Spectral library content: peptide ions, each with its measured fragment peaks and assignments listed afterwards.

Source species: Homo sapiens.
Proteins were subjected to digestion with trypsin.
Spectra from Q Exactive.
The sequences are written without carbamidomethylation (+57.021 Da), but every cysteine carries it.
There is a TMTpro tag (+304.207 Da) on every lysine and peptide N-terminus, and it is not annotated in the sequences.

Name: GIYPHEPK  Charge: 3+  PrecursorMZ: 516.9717
(305.214,58) [cleaved tag]; (323.224,31); (364.164,72) [internal-PHE]; (388.284,45); (402.198,31); (420.240,23); (436.750,64) [b5²⁺]; (447.324,39) [a2]; (451.319,148) [y1]; (459.368,30)
(475.320,311) [b2]; (501.272,61) [b6²⁺]; (548.372,999) [y2]; (596.336,32); (610.387,82) [a3]; (638.382,959) [b3]; (659.404,108) [y3-H2O]; (677.414,79) [y3]; (735.434,66) [b4]
Posterior probability: 0.99

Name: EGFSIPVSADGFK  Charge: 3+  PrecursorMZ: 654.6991
(266.149,102) [internal-PVS-H2O]; (284.158,98) [internal-PVS]; (305.214,48) [cleaved tag]; (323.225,22); (337.186,31); (414.198,13); (434.256,41) [b1]; (451.319,417) [y1]; (459.369,38); (461.305,12)
(470.223,126) [internal-PVSAD]; (491.277,27) [b2]; (527.245,33) [internal-PVSADG]; (556.420,69); (562.818,14) [y8²⁺]; (598.388,119) [y2]; (610.351,21) [a3]; (637.400,26) [y3-H2O]; (638.345,79) [b3]; (643.454,19)
(646.320,14); (697.383,15) [a4]; (707.367,268) [b4-H2O]; (707.438,17); (725.377,426) [b4]; (752.428,17) [y4-H2O]; (770.435,214) [y4]; (792.456,32); (810.465,90) [a5]; (820.450,221) [b5-H2O]
(838.461,999) [b5]; (841.473,85) [y5]; (910.494,48) [y6-H2O]; (928.503,223) [y6]; (1034.582,85) [b7]; (1124.625,135) [y8]
Posterior probability: 0.99